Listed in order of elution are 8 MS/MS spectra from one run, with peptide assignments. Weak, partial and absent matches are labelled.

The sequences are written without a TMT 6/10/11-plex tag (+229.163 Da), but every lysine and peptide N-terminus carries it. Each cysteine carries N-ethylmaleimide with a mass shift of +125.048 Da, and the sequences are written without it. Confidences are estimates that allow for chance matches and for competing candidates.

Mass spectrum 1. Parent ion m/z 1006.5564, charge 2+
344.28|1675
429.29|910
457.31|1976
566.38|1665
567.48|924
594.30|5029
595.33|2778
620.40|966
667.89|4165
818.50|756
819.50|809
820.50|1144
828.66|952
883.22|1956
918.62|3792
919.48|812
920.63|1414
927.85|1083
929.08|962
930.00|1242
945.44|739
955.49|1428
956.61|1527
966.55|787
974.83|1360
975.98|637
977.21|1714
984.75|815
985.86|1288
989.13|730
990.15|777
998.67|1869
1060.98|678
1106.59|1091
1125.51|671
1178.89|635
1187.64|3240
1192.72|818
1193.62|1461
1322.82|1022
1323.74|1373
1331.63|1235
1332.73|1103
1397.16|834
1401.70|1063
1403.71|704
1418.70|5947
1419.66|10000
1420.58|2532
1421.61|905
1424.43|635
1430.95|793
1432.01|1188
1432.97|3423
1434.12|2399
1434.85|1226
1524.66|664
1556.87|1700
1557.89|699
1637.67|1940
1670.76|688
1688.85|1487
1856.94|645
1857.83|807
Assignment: NLHPESWTQSNIK [99%]
Mods: only the fixed ones; Error: +4.5 ppm; Species: Mus musculus; Measured neutral mass: 2011.098 Da
Marked peaks: 818.50 (y5), 1192.72 (y8), 1418.70 (y10), 344.28 (b1), 457.31 (b2), 594.30 (b3), 820.50 (b5), 1322.82 (b9), 1401.70 (y10-NH3), 429.29 (a2), 566.38 (a3)

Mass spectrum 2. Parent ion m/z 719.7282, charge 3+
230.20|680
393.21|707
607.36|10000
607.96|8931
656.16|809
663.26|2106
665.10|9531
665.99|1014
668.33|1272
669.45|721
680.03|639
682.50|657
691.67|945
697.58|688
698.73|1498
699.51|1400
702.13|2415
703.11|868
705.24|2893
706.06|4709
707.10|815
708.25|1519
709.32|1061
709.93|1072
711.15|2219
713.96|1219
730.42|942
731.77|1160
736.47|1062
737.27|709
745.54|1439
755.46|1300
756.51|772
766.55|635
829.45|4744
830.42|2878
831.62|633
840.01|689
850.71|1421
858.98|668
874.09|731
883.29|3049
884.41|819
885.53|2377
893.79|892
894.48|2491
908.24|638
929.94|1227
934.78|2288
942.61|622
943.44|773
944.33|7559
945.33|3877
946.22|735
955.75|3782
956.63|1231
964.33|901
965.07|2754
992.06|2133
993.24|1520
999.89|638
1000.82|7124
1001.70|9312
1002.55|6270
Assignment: YSFSDDTKSPLSVPR [99%]
Mods: only the fixed ones; Error: +5.0 ppm; Species: Mus musculus; Measured neutral mass: 2156.163 Da
Marked peaks: 668.33 (y6), 755.46 (y7), 607.36 (y9++), 665.10 (y10++), 883.29 (y14++), 393.21 (b1), 829.45 (b5), 944.33 (b6), 702.13 (b8++), 745.54 (b9++), 850.71 (b11++), 943.44 (b13++), 992.06 (b14++), 874.09 (y14-H2O++), 736.47 (b9-H2O++), 669.45 (y6 13C), 756.51 (y7 13C), 830.42 (b5 13C), 945.33 (b6 13C)

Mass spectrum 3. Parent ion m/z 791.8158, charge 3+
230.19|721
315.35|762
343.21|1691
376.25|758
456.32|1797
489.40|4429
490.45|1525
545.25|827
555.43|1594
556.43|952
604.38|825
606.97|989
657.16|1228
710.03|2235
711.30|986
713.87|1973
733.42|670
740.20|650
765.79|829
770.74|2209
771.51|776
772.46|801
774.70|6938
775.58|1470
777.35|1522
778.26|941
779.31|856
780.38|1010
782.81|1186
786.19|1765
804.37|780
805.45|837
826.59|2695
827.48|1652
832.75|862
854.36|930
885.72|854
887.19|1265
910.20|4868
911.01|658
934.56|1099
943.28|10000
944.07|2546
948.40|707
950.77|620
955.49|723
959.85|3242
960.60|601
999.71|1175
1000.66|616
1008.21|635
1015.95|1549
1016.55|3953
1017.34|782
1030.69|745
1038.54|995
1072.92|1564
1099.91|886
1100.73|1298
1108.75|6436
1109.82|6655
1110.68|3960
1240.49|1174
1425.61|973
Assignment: LLVGVDEKLNTEDIK [99%]
Mods: only the fixed ones; Error: +5.1 ppm; Species: Mus musculus; Measured neutral mass: 2372.426 Da
Marked peaks: 376.25 (y1), 489.40 (y2), 604.38 (y3), 733.42 (y4), 948.40 (y6), 710.03 (y8++), 774.70 (y9++), 910.20 (y12++), 959.85 (y13++), 1016.55 (y14++), 343.21 (b1), 456.32 (b2), 555.43 (b3), 826.59 (b6), 955.49 (b7), 657.16 (b8++), 713.87 (b9++), 770.74 (b10++), 885.72 (b12++), 943.28 (b13++), 999.71 (b14++), 950.77 (y13-H2O++), 315.35 (a1), 786.19 (prec-H2O+++), 490.45 (y2 13C), 827.48 (b6 13C)

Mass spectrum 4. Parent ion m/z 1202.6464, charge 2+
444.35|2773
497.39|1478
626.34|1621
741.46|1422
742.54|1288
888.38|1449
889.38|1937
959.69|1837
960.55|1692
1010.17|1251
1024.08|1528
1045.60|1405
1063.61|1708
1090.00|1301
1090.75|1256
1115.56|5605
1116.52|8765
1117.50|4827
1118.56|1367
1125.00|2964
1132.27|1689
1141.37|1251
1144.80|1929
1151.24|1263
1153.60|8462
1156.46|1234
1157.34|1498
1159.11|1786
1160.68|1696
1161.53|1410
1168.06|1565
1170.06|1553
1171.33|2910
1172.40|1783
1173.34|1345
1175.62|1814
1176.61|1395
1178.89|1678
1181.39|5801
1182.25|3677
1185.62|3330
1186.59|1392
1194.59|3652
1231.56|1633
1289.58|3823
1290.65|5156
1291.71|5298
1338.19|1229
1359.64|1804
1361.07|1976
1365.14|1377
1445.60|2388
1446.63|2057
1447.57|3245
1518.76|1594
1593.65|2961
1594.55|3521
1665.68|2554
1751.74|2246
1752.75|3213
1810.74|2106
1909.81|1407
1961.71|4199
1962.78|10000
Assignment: LTPISAFSQDNIYEVQPPR [90%]
Mods: only the fixed ones; Error: +6.0 ppm; Species: Mus musculus; Measured neutral mass: 2403.278 Da
Marked peaks: 497.39 (y4), 888.38 (y7), 1115.56 (y9), 1445.60 (y12), 444.35 (b2), 741.46 (b5), 959.69 (b7), 1289.58 (b10), 1156.46 (b9-H2O), 626.34 (a4), 1194.59 (prec-NH3++), 1446.63 (y12 13C)

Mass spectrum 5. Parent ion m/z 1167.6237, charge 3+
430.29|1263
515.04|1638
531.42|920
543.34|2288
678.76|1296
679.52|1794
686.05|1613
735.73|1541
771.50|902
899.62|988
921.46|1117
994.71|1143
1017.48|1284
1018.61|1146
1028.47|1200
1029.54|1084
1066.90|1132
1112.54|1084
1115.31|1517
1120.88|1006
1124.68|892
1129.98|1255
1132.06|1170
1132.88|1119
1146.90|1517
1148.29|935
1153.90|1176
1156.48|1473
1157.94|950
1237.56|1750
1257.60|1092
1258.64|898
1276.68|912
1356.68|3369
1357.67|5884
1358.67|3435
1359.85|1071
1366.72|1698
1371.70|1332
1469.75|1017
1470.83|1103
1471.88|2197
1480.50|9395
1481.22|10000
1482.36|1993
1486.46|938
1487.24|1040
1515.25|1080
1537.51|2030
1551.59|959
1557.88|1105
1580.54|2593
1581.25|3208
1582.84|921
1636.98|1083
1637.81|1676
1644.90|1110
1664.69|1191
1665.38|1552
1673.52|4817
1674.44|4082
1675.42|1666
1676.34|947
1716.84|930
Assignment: LSLPMQETQLCSTASSLPLEKEEQVR [90%]
Mods: only the fixed ones; Error: +5.3 ppm; Species: Mus musculus; Measured neutral mass: 3499.849 Da
Marked peaks: 531.42 (y4), 1017.48 (y6), 1356.68 (y9), 1469.75 (y10), 1237.56 (y19++), 430.29 (b2), 543.34 (b3), 771.50 (b5), 1028.47 (b7), 1257.60 (b9), 1470.83 (y23-H2O++), 899.62 (b6 or y14-H2O++), 1112.54 (b8-NH3 or b18-H2O++), 1258.64 (b9 13C)

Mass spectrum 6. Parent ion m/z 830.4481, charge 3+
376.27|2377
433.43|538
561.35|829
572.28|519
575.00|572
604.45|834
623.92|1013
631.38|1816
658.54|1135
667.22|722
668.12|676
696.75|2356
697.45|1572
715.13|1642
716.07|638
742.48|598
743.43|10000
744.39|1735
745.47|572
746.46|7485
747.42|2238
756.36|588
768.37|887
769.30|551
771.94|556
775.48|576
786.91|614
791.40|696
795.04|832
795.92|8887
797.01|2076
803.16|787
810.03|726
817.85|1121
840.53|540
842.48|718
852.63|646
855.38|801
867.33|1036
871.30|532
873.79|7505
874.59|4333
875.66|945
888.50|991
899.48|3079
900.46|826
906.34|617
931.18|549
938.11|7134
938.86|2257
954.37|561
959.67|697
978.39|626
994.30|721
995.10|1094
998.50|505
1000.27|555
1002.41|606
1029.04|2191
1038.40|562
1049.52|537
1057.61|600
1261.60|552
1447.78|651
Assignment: AETPEYCIMVVGVPNVGK [90%]
Mods: only the fixed ones; Error: +4.5 ppm; Species: Mus musculus; Measured neutral mass: 2488.322 Da
Marked peaks: 376.27 (y1), 433.43 (y2), 743.43 (y5), 842.48 (y6), 899.48 (y7), 998.50 (y8), 867.33 (y13++), 1261.60 (b8), 631.38 (b8++), 696.75 (b9++), 746.46 (b10++), 795.92 (b11++), 873.79 (b13++), 1029.04 (b16++), 1057.61 (b17++), 786.91 (b11-H2O++), 744.39 (y5 13C), 900.46 (y7 13C)

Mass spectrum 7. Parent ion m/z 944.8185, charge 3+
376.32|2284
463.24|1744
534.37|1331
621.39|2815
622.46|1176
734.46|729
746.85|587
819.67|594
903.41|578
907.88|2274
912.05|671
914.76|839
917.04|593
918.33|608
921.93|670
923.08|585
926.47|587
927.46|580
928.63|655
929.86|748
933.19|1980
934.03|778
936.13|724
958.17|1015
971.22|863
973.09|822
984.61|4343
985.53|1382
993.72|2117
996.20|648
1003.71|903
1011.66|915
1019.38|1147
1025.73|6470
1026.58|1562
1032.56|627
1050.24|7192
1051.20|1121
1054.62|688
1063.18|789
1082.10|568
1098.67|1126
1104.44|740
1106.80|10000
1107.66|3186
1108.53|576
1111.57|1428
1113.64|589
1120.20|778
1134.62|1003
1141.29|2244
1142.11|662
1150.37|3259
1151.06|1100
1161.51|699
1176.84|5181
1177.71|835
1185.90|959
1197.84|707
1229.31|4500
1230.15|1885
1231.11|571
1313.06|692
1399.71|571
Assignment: NGANCNLEDLDNWTALISASK [90%]
Mods: only the fixed ones; Error: +6.0 ppm; Species: Mus musculus; Measured neutral mass: 2831.434 Da
Marked peaks: 376.32 (y1), 463.24 (y2), 534.37 (y3), 621.39 (y4), 734.46 (y5), 907.88 (b13++), 958.17 (b14++), 993.72 (b15++), 1050.24 (b16++), 1106.80 (b17++), 1150.37 (b18++), 1185.90 (b19++), 1229.31 (b20++), 984.61 (b15-H2O++), 1141.29 (b18-H2O++), 1176.84 (b19-H2O++), 622.46 (y4 13C)

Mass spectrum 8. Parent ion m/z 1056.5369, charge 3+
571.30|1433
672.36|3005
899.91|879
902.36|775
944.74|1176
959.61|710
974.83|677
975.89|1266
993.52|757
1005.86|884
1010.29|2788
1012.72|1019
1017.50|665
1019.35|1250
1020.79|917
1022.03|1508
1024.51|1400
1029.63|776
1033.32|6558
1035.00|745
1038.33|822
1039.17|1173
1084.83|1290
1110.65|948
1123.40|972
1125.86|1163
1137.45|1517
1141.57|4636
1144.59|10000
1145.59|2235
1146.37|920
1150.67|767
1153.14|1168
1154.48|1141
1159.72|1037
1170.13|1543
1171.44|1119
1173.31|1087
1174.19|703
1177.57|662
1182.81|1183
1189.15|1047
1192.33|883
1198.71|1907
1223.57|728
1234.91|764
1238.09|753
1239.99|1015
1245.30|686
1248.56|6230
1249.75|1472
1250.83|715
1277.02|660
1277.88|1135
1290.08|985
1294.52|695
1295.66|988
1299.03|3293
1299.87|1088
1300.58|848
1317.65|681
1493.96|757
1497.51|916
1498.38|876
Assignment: DLSSPSQYDTGVALTGLSCFVTPDLAR [60%]
Measured neutral mass: 3166.589 Da
Marked peaks: 571.30 (y5), 672.36 (y6), 1125.86 (b19++), 1248.56 (b21++), 1299.03 (b22++), 1497.51 (b26++), 902.36 (b16-H2O++), 1290.08 (b22-H2O++), 1295.66 (a10)

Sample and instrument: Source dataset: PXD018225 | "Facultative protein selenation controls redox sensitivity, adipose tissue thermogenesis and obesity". Sample species: Mus musculus. Cleaved with trypsin. Fragmentation was carried out by CID, with LTQ Orbitrap Velos as the instrument. Low-resolution MS/MS; allow 0.5 m/z on fragment masses.